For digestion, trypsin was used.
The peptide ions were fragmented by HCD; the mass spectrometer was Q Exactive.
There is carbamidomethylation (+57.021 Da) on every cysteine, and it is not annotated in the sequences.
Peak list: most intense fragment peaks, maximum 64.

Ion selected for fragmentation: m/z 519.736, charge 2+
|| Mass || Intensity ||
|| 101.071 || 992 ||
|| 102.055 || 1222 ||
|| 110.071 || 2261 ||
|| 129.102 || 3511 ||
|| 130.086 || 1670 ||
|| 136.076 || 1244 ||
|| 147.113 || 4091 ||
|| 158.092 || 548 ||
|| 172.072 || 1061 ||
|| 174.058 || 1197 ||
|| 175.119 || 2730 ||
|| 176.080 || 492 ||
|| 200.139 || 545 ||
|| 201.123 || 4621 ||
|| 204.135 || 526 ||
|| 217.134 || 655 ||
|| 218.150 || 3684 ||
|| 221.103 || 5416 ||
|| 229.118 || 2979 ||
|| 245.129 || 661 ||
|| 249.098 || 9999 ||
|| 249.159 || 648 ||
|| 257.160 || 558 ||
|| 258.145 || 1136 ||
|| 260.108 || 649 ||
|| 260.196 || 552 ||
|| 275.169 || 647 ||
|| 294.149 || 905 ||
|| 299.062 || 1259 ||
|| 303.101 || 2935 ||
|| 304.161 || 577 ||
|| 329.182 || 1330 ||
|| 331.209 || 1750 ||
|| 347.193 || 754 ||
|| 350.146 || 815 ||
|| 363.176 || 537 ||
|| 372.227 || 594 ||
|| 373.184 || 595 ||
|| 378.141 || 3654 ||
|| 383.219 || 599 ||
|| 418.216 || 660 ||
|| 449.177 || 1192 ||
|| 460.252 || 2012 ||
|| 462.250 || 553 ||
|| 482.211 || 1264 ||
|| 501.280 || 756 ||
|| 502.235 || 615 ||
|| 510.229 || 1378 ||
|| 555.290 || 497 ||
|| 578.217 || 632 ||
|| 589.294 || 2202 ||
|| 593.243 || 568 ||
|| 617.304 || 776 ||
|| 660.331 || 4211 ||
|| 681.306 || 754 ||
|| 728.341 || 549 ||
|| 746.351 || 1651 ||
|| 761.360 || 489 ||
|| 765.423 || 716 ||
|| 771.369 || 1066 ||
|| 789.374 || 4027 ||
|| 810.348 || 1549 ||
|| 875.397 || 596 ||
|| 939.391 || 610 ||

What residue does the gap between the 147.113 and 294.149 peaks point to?
A gap of 147.036 fits methionine (M) with oxidation, residue mass 147.035.

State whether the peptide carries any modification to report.
Reportable modification: yes; oxidation on M8.

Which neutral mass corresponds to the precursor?
Applying (m/z − 1.00728) × 2 yields 1037.457 Da.

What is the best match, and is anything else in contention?
VEEAQGMM(ox)K, 0.90; or VEEAQGM(ox)MK, 0.05

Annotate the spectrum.
201.12 is a2, 147.11 is y1, 129.10 is y1-H2O, 229.12 is b2, 130.09 is y1-NH3, 746.35 is y7-CH4SO, 810.35 is y7, 482.21 is y4, 102.06 is immonium E, 101.07 is immonium Q, 294.15 is y2, 617.30 is y6-CH4SO, 681.31 is y6, 939.39 is y8, 875.40 is y8-CH4SO, 593.24 is y5-NH3

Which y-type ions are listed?
y1, y2, y4, y6, y7 and y8.

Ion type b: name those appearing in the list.
b2.

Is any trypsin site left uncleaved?
No missed cleavages.

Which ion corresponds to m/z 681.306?
The peak at m/z 681.306 is assigned to y6, which represents the last 6 residues (AQGMMK), charge 1+.